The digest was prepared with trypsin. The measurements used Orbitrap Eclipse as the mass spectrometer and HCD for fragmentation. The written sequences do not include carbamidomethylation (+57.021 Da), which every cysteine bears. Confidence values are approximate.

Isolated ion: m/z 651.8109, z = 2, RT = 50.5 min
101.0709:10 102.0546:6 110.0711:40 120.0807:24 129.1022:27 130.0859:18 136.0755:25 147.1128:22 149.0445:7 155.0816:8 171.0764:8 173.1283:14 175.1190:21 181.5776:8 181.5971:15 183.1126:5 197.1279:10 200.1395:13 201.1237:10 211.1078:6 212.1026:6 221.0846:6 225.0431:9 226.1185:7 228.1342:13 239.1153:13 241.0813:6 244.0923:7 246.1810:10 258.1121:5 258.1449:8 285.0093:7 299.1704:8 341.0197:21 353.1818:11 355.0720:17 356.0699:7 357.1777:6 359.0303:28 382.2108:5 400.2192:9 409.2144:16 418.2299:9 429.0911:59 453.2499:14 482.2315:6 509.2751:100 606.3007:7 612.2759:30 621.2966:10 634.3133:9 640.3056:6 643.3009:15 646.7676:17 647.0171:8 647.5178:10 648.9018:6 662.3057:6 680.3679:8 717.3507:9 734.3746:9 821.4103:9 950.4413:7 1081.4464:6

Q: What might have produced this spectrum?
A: [Gln->pyro-Glu]-QLQESQTSGDVK
Certainty: almost certain

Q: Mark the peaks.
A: Q immonium 101.0709; E immonium 102.0546; y1-H2O 129.1022; y1-NH3 130.0859; y1 147.1128; a2 197.1279; y2 246.1810; b3 353.1818; y4-H2O 400.2192; y4 418.2299; parent-NH3++ 643.3009; y7 734.3746; y9 950.4413